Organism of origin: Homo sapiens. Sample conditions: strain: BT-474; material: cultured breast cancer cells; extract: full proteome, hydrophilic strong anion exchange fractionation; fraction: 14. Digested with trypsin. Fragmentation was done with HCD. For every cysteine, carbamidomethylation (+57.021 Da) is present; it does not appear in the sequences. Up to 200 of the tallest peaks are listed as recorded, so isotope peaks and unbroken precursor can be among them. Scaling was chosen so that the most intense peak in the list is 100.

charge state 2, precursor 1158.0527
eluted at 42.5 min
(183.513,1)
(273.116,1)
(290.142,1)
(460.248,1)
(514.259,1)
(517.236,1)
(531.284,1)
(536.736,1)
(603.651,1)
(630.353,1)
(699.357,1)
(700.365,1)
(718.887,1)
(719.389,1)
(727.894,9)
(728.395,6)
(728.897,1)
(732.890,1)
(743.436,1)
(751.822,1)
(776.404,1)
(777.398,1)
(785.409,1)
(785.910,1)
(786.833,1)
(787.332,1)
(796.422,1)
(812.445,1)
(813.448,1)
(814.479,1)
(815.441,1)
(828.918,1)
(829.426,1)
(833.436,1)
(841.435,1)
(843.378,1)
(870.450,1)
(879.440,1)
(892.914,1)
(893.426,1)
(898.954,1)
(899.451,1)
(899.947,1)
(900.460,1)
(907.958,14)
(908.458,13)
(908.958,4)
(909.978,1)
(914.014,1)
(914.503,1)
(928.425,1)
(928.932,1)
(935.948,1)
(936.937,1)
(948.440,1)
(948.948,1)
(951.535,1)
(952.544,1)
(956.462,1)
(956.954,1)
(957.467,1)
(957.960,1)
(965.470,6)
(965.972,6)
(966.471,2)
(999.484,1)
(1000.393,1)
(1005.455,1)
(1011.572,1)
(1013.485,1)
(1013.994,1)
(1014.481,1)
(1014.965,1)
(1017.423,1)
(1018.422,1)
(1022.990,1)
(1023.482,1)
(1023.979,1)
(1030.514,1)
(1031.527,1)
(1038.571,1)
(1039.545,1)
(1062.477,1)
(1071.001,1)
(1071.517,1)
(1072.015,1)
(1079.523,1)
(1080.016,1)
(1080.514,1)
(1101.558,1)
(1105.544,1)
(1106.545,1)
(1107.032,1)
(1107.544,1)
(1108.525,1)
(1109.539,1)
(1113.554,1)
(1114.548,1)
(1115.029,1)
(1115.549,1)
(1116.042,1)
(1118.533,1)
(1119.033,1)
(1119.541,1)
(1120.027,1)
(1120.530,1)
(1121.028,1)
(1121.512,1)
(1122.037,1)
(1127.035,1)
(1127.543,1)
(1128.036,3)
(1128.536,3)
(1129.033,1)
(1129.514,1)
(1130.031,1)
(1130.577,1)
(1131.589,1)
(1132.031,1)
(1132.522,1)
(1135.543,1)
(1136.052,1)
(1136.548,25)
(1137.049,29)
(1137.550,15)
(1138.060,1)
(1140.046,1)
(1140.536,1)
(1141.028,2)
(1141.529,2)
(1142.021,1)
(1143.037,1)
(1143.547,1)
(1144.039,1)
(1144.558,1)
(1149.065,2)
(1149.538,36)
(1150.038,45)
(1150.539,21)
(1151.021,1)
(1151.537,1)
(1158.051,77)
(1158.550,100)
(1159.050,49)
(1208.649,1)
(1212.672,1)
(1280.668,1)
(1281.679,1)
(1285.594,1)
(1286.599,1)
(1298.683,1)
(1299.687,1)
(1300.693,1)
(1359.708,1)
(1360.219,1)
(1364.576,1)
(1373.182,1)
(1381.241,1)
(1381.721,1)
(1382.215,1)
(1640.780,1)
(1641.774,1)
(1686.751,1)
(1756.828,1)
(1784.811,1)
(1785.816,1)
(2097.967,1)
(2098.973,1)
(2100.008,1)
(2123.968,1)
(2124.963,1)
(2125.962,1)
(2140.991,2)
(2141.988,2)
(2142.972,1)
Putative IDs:
#1 [Carbamyl]-NIDDGTSDRPYSHALVAGIDR (0.90)
Mods: carbamylation on the N-terminus; Calculated mass: 2314.0938 Da; Explained intensity: 80%; Bonds covered: 19 of 20; Source protein: Large ribosomal subunit protein eL27 (RPL27, P61353); Species: Homo sapiens
Peak labels: 290.142 [y2 +DR] | 460.248 [y4 +GI] | 531.284 [y5 +A] | 630.353 [y6 +V] | 743.436 [y7 +L] | 814.479 [y8 +A] | 951.535 [y9 +H] | 1038.571 [y10 +S] | 1298.683 [y12 +PY] | 727.894 [y13(2+) +R] | 785.409 [y14(2+) +D] | 828.918 [y15(2+) +S] | 879.440 [y16(2+) +T] | 907.958 [y17(2+) +G] | 965.470 [y18(2+) +D] | 1022.990 [y19(2+) +D] | 1079.523 [y20(2+) +I] | 1017.423 [b9] | 1364.576 [b12 +PYS] | 786.833 [b14(2+) +HA] | 843.378 [b15(2+) +L] | 1784.811 [b16 +V] | 892.914 [b16(2+)] | 928.425 [b17(2+) +A] | 956.954 [b18(2+) +G] | 1013.485 [b19(2+) +I] | 2140.991 [b20 +D] | 1071.001 [b20(2+)] | 273.116 [y2-17] | 514.259 [y5-17] | 1280.668 [y12-18] | 718.887 [y13-18(2+)] | 719.389 [y13-17(2+)] | 776.404 [y14-18(2+)] | 870.450 [y16-18(2+)] | 898.954 [y17-18(2+)] | 899.451 [y17-17(2+)] | 956.462 [y18-18(2+)] | 1014.481 [y19-17(2+)] | 1000.393 [b9-17] | 948.440 [b18-17(2+)] | 2123.968 [b20-17] | 1062.477 [b20-17(2+)] | 1756.828 [a16] | 1149.538 [prec-17(2+)] | 1158.051 [prec(2+)] | 728.395 [y13(2+)+i] | 728.897 [y13(2+)+2i] | 785.910 [y14(2+)+i] | 787.332 [b14(2+)+i] | 829.426 [y15(2+)+i] | 899.947 [y17-17(2+)+i] | 908.458 [y17(2+)+i] | 908.958 [y17(2+)+2i] | 928.932 [b17(2+)+i] | 948.948 [b18-17(2+)+i] | 952.544 [y9+i] | 965.972 [y18(2+)+i] | 966.471 [y18(2+)+2i] | 1013.994 [b19(2+)+i] | 1018.422 [b9+i] | 1080.016 [y20(2+)+i] | 1080.514 [y20(2+)+2i] | 1150.038 [prec-17(2+)+i] | 1150.539 [prec-17(2+)+2i] | 1158.550 [prec(2+)+i] | 1159.050 [prec(2+)+2i] | 1281.679 [y12-18+i] | 1299.687 [y12+i] | 1300.693 [y12+2i] | 1785.816 [b16+i] | 2124.963 [b20-17+i] | 2125.962 [b20-17+2i] | 2141.988 [b20+i]